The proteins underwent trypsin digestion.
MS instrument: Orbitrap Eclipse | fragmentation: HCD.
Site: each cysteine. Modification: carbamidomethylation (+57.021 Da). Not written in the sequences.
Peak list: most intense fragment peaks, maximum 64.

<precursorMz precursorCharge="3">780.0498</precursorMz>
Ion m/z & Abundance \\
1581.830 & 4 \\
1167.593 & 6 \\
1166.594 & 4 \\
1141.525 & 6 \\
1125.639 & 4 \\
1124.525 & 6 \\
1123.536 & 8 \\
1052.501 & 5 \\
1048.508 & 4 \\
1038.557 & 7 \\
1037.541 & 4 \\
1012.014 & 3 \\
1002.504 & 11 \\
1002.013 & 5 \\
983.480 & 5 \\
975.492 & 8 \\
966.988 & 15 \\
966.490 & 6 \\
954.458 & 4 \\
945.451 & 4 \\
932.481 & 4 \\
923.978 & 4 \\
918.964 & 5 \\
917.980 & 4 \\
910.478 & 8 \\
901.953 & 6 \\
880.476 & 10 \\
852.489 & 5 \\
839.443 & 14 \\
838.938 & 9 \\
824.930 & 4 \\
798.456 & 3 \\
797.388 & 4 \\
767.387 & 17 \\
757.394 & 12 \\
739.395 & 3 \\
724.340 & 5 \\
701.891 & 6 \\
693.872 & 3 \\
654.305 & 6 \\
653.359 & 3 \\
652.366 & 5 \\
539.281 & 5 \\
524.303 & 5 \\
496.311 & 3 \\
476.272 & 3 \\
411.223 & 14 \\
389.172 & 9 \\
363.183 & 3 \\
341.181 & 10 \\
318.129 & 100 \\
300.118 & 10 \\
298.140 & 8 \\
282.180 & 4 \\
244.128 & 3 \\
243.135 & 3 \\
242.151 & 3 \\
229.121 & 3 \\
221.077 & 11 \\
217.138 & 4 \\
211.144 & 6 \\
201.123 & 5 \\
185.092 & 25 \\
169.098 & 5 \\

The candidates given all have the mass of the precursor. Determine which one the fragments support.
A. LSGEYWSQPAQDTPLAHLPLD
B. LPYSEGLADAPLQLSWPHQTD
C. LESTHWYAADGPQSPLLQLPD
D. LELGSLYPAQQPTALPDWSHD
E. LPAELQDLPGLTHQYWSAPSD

(E)
The counts of b and y ions that match are 1 for A, 1 for B, 3 for C, 2 for D and 13 for E.

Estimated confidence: very high
Peak annotations: 169.098 internal PA | 185.092 internal PS | 211.144 b2 | 221.077 y2 | 242.151 internal LQ | 243.135 internal EL | 282.180 b3 | 298.140 internal PAE | 300.118 y3-H2O | 318.129 y3 | 389.172 y4 | 411.223 b4 | 496.311 a5 | 524.303 b5 | 539.281 internal PAELQ | 652.366 b6 | 654.305 internal PAELQD | 739.395 a7 | 757.394 b14(2+) | 767.387 b7 | 838.938 b15(2+) | 839.443 b15(2+) iso1 | 880.476 b8 | 966.490 b17-H2O(2+) | 966.988 b17-NH3(2+) | 975.492 b17(2+) | 1002.013 b18-H2O(2+) | 1002.504 b18-NH3(2+)